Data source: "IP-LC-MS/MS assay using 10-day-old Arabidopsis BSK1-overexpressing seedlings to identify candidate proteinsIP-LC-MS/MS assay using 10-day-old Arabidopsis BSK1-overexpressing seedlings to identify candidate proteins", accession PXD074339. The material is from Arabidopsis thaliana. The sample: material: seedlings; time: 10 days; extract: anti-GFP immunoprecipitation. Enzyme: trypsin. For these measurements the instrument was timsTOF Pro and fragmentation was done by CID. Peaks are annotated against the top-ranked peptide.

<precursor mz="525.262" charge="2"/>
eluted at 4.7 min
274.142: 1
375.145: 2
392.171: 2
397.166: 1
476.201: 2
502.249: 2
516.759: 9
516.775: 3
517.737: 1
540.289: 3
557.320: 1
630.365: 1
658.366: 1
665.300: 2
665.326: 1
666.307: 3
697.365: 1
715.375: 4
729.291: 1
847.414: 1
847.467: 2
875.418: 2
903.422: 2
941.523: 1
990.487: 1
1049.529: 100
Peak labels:
| m/z | ion |
|---|---|
| 375.145 | y3-17 |
| 392.171 | y3 |
| 476.201 | y4-17 |
| 665.300 | y6 |
| 697.365 | b7-18 |
| 715.375 | b7 |
| 847.414 | a8 |
| 875.418 | b8 |
Peptide call: RVEATTGC(+57.02)R
Chance of being right: 0.90
Mods: carbamidomethylation on C8
Elemental formula: C40H72N16O15S
Calculated mass: 1048.5084 Da
Bonds covered: 4 of 8
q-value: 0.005
Precursor neutral mass: 1048.509 Da